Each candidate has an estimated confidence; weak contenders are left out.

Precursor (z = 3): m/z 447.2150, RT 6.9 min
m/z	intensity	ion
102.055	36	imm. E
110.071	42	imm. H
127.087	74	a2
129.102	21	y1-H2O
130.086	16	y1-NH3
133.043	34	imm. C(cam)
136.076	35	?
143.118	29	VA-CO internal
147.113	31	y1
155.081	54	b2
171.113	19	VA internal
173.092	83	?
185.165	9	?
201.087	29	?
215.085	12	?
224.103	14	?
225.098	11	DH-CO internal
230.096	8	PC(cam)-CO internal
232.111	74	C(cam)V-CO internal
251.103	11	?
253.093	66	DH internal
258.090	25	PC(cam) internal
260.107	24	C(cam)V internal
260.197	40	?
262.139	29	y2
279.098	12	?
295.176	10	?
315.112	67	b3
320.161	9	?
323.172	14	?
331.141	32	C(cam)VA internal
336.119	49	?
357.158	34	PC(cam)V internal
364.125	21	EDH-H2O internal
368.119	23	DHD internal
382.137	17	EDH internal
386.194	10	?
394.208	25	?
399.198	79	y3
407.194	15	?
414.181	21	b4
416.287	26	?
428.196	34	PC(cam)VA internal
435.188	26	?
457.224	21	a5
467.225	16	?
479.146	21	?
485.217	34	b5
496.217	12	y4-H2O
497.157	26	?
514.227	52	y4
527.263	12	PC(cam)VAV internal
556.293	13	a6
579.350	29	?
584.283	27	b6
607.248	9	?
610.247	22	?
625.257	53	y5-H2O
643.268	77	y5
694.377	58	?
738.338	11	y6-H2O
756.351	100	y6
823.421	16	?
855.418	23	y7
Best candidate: GPC(cam)VAVLEDHDK
P(correct): 0.98
Close rivals: none found
PTMs: carbamidomethylation on C3 | Chemical formula: C56H90N16O20S | Precursor mass error: -0.5 ppm | Neutral mass: 1338.623 Da

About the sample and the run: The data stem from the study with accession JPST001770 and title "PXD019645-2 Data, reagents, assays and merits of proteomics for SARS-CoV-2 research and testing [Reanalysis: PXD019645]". Peptides were produced with trypsin as the protease. Analysis was carried out on Orbitrap Fusion Lumos.